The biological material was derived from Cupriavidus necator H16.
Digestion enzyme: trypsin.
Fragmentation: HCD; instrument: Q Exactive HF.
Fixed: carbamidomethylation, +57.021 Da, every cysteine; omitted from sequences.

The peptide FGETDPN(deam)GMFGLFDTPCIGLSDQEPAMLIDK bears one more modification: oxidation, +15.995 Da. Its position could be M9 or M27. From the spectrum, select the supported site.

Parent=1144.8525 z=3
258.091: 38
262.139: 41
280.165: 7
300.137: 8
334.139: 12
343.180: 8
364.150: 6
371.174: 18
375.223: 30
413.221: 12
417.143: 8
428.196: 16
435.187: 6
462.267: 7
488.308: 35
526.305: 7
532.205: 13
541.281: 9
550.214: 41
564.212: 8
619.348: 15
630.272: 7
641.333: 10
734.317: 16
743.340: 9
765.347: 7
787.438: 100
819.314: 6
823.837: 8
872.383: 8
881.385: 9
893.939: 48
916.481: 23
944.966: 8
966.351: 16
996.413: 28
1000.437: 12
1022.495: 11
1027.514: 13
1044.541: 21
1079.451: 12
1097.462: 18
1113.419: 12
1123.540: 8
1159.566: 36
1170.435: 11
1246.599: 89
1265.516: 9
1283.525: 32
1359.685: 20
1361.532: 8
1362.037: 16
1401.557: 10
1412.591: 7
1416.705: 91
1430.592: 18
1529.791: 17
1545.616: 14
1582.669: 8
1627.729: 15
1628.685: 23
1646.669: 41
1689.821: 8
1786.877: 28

M9 accounts for y_7 at 787.438, y_11 at 1246.599 and y_13 at 1416.705, which M27 cannot do. So it is M9: FGETDPN(deam)GM(ox)FGLFDTPCIGLSDQEPAMLIDK.

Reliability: highly likely
Matched peaks: y_2 +DK at 262.139, y_3 +I at 375.223, y_4 +L at 488.308, y_5 +M at 619.348, y_7 +PA at 787.438, y_8 +E at 916.481, y_9 +Q at 1044.541, y_10 +D at 1159.566, y_11 +S at 1246.599, y_12 +L at 1359.685, y_13 +G at 1416.705, y_14 +I at 1529.791, y_15 +C at 1689.821, y_16 +P at 1786.877, y_16++ at 893.939, b_3 +FGE at 334.139, b_4 +T at 435.187, b_5 +D at 550.214, b_8 +PN(deam)G at 819.314, b_9 +M(ox) at 966.351, b_10 +F at 1113.419, b_11 +G at 1170.435, b_12 +L at 1283.525, b_13 +F at 1430.592, b_14 +D at 1545.616, b_15 +T at 1646.669, y_9-NH3 at 1027.514, y_20-NH3++ at 1123.540, b_5-H2O at 532.205, b_12-H2O at 1265.516, b_13-H2O at 1412.591, b_15-CH4SO at 1582.669, internal PC at 258.091, internal PAM at 300.137, internal FDT at 364.150, internal PCI at 371.174, internal PAML at 413.221, internal PN(deam)GM(ox) at 417.143, internal PCIG at 428.196, internal PAMLI at 526.305, internal PCIGL at 541.281, internal PN(deam)GM(ox)F at 564.212, internal PAMLID at 641.333